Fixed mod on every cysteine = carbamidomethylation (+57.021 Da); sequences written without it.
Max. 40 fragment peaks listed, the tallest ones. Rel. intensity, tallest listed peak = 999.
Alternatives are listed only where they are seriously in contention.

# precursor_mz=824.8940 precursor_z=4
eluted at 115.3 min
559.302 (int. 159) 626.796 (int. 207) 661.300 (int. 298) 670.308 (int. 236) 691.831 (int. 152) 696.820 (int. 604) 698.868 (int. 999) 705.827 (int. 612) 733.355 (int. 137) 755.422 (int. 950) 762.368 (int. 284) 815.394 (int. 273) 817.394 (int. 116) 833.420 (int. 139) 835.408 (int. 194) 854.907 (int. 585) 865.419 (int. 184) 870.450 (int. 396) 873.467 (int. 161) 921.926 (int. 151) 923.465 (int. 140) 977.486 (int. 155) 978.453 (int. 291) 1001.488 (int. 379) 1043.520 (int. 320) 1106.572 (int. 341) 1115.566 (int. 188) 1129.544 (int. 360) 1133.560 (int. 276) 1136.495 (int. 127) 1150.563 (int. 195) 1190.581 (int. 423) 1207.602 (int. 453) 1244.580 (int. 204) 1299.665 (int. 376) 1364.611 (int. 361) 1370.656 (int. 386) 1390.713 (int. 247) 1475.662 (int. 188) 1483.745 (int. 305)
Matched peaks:
- y5, 559.302
- y7, 755.422
- y8, 870.450
- y9, 1001.488
- y11, 1129.544
- y12, 1244.580
- y15, 1475.662
- b7, 835.408
- b9, 977.486
- b11++, 626.796
- b12++, 670.308
- b13++, 705.827
- b14++, 762.368
- b16++, 854.907
- b7-H2O, 817.394
- b12-H2O++, 661.300
- b13-H2O++, 696.820
Match: SRPELHDAAM[Oxidation]QSAIQGLSGSDGAMDPVGAHFK
Match confidence: 90%
PTMs: oxidation on M10 | Chemical formula: C138H218N42O48S2 | Precursor mass error: +3.6 ppm | Matched intensity: 47% | Backbone bonds with an ion: 14 of 31 | Source protein: Uncharacterized protein (BN1205_024160, B6KJK9) | Precursor neutral mass: 3295.547 Da | Stretches of unproven order: S1-D7, M10-Q11, Q15-G16, S18-S20, G22-A23, P26-V27, G28-K32

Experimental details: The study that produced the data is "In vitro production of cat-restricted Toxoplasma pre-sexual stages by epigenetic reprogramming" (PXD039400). The study's record names Homo sapiens and Toxoplasma gondii RH. Experimental condition: strain: RH AP2XII-1 mAID / AP2XI-2 mAID; material: infected human foreskin fibroblast cells; genotype: AP2XII-1 and AP2XI-2 conditional double knockdown (auxin-inducible degron); treatment: indole-3-acetic acid (AP2 depletion); time: 48 h; medium: DMEM with 10% fetal bovine serum. The proteins were cleaved with trypsin. For these measurements the instrument was Q Exactive HF.